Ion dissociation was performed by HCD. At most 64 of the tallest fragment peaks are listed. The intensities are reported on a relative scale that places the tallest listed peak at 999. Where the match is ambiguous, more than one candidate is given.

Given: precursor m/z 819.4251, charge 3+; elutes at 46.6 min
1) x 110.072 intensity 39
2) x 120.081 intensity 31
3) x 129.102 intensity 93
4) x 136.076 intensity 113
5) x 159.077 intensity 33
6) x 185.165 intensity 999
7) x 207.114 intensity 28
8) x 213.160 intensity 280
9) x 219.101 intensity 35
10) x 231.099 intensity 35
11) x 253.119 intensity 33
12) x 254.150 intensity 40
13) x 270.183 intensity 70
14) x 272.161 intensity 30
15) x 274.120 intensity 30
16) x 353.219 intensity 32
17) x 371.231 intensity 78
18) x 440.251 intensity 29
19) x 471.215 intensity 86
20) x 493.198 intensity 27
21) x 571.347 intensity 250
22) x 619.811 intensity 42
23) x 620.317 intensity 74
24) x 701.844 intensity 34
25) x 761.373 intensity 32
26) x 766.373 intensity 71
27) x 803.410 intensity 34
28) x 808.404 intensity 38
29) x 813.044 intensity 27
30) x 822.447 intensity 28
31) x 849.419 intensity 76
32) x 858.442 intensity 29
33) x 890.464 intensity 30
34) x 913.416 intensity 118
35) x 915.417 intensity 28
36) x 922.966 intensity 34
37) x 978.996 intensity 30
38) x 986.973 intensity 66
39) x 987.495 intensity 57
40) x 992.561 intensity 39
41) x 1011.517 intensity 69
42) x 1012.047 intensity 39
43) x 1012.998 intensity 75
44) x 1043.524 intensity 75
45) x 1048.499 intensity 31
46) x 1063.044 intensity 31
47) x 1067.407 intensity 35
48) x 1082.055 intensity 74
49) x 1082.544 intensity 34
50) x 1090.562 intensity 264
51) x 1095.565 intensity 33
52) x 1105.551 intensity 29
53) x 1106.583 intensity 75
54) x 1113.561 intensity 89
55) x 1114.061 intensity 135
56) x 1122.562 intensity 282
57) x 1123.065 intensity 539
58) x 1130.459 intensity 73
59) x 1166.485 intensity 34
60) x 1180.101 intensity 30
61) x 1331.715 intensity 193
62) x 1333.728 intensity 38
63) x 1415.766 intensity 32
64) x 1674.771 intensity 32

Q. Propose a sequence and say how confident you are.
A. VIGTLEEVHM(ox)PQNGINHPGITAL
Estimated confidence: 99%

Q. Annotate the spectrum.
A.
110.07 H immonium
159.08 internal GT
185.17 a2
213.16 b2
254.15 internal IGT-H2O
270.18 b3
272.16 internal IGT
353.22 b4-H2O
371.23 b4
440.25 internal PGITA
571.35 y6
761.37 b14(2+)
808.40 y15(2+)
822.45 y8
849.42 y16-NH3(2+)
986.97 y18(2+)
992.56 y10
1043.52 y19(2+)
1090.56 y21-CH4SO(2+)
1106.58 y11
1113.56 y21-H2O(2+)
1114.06 y21-NH3(2+)
1122.56 y21(2+)
1123.07 y21(2+) isotope
1331.72 y13

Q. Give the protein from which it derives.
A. Ran GTPase-activating protein 1 (RANGAP1, P46060), residues 206 to 228.

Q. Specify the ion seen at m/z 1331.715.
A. For m/z 1331.715, the assignment is y13: the last 13 residues (PQNGINHPGITAL), charge 1+.

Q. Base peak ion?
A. m/z 185.165 corresponds to a2, i.e. the first 2 residues (VI), charge 1+, minus CO.

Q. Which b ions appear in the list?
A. b2, b3, b4 and b14.